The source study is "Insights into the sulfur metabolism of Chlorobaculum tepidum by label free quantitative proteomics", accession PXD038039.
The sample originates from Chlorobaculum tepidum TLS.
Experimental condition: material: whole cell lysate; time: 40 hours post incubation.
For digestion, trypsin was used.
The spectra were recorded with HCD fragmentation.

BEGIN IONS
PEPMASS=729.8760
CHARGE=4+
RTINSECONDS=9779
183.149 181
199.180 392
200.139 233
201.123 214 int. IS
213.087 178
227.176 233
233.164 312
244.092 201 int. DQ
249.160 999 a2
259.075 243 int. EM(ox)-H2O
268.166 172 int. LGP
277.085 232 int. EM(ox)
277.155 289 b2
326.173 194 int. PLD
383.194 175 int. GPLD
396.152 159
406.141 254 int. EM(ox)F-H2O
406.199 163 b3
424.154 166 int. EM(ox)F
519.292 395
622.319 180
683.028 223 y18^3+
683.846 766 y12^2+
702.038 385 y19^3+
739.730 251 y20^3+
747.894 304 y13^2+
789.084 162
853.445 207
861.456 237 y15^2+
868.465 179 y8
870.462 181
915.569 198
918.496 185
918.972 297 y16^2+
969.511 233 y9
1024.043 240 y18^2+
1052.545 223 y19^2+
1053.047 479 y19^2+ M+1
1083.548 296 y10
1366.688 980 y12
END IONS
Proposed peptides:
1. LYEM(ox)FLGPLDQVKPWNTHGIEGISR, confident, 99%
Calculated mass: 2915.4640 Da; Intensity explained: 72%; Bond coverage: 12 of 24; From protein: Leucine--tRNA ligase (leuS, Q8KBY2); Taxon: Chlorobaculum tepidum